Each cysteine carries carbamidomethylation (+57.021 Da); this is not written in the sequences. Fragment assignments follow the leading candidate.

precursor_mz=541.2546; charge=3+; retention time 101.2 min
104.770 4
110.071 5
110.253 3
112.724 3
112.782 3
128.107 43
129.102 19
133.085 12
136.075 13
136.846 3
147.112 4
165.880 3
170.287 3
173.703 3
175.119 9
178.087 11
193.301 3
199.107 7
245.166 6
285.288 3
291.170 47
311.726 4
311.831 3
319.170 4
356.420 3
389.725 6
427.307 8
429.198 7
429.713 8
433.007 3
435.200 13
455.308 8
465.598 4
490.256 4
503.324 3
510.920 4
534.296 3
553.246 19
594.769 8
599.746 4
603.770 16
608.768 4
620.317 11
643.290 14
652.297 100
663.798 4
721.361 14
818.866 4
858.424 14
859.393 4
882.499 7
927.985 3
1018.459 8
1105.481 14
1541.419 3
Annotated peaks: 175.119 (y(1) +R); 620.317 (y(5)); 721.361 (y(6) +T); 858.424 (y(7) +H); 429.713 (y(7) 2+); 1018.459 (y(8) +C); 1105.481 (y(9) +S); 553.246 (y(9) 2+); 603.770 (y(10) 2+ +T); 652.297 (y(11) 2+ +P); 435.200 (y(11) 3+); 594.769 (y(10)-H2O 2+); 643.290 (y(11)-H2O 2+); 128.107 (a(1)); 291.170 (a(2)); 199.107 (internal PT); 110.071 (imm. H); 136.075 (imm. Y)
Best hit: [Acetyl]-LYPTSCHTACTLR (0.99)
Formula: C68H108N20O22S2
Precursor mass error: +1.9 ppm
Source protein: Lactadherin (MFGE8, Q08431)
Residues: 207-219

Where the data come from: Sample source (organism): Homo sapiens. Enzymatic digestion was performed using trypsin. Fragmentation was done with HCD.